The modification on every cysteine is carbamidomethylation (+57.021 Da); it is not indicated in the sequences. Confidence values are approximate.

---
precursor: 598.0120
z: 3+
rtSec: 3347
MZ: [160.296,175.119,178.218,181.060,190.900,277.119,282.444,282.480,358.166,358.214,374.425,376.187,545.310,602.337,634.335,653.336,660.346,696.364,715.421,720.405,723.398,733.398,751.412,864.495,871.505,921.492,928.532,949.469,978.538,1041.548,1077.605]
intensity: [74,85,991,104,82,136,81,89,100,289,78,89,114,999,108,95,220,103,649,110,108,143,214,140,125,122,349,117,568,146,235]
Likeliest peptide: VGVHTGTVLGGVLGQK[+114.0429]R
Assignment confidence: 0.99
Not ruled out: -
Mods: a diglycine remnant of ubiquitin on K16; Chemical formula: C77H134N26O23; Calculated monoisotopic mass: 1791.0115 Da; Share of listed intensity explained: 59%; Backbone bonds with an ion: 8 of 16; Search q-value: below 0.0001; Protein: Adenylate cyclase type 3 (ADCY3, O60266); Position in protein: 413-429; Species: Homo sapiens; Neutral mass: 1791.014 Da
Peak assignments: 175.119 -> y1 | 358.214 -> y5²⁺ | 545.310 -> y3 | 602.337 -> y4 | 634.335 -> b7-H2O | 715.421 -> y5 | 733.398 -> b8-H2O | 751.412 -> b8 | 864.495 -> b9 | 871.505 -> y7 | 928.532 -> y8 | 978.538 -> b11 | 1077.605 -> b12

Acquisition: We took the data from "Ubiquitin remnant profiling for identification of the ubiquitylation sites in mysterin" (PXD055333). Species sampled: Homo sapiens. Experimental condition: strain: HEK293T; material: cells; genotype: mysterin ATPase mutant (K2426A/K2775A) overexpression; extract: K-ε-GG ubiquitin remnant peptide enrichment. The protease used was trypsin. How were the spectra acquired? On Orbitrap Fusion Lumos, using HCD.